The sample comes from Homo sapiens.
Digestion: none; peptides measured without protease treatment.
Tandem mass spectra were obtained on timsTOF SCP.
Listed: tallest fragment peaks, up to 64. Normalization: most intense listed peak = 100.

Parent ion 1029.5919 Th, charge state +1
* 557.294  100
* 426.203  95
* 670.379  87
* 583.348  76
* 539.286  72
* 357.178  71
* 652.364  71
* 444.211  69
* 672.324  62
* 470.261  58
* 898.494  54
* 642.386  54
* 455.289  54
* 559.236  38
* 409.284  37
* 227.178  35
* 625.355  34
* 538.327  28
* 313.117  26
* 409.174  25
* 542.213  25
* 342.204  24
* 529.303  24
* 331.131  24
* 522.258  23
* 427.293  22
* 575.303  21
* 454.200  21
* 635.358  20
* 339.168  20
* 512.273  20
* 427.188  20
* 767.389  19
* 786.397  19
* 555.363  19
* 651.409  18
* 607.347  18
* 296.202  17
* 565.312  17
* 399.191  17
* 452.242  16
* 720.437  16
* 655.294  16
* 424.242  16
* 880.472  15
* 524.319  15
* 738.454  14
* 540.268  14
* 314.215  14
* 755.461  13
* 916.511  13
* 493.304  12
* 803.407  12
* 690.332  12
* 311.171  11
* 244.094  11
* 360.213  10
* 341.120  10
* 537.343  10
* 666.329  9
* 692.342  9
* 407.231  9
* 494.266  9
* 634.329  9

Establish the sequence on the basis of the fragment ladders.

Precursor at m/z 1029.5919 and 1+, hence neutral mass 1028.585 Da.

For the y series, read from the C-terminus and start from water plus a proton (19.018):
y 360.213: +341.195 = an unread stretch
y 575.303: +215.090 = a gap that fits N + T, or Q + S (order open)
y 690.332: +115.029 = D
y 803.407: +113.075 = L/I
y 916.511: +113.104 = L/I
Between the last y ion and the whole peptide (MH+): 113.08 = L/I

b-ion ladder, read starting at the N-terminus, from a single proton (1.007):
b2 227.178: +226.171 = tentatively L/I + L/I
b4 455.289: +228.111 = a gap that fits D + L/I, or E + V, or M + P (order open)
b5 583.348: +128.059 = Q
b6 670.379: +87.031 = S
b8 898.494: +228.115 = a gap that fits D + L/I, or E + V (order open)
Spacing between the final b ion and MH+ minus water: 113.09 = L/I

From these steps alone: LLLDQS<228.115>L. Each L may be isoleucine.

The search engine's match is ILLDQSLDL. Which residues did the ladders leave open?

228.115 Da is LD, whose residues add up to 228.111.
Total: 1028.575 Da calculated, 1028.585 Da from the precursor.

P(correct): 99%
Peak identities: 360.213 is y3, 575.303 is y5, 690.332 is y6, 803.407 is y7, 916.511 is y8, 227.178 is b2, 455.289 is b4, 583.348 is b5, 670.379 is b6, 898.494 is b8, 342.204 is y3-H2O, 557.294 is y5-H2O, 672.324 is y6-H2O, 786.397 is y7-NH3, 652.364 is b6-H2O, 880.472 is b8-H2O, 427.293 is a4, 642.386 is a6, 313.117 is DQS-H2O internal, 331.131 is DQS internal, 357.178 is LDQ internal, 444.211 is LDQS internal, 470.261 is LLDQ internal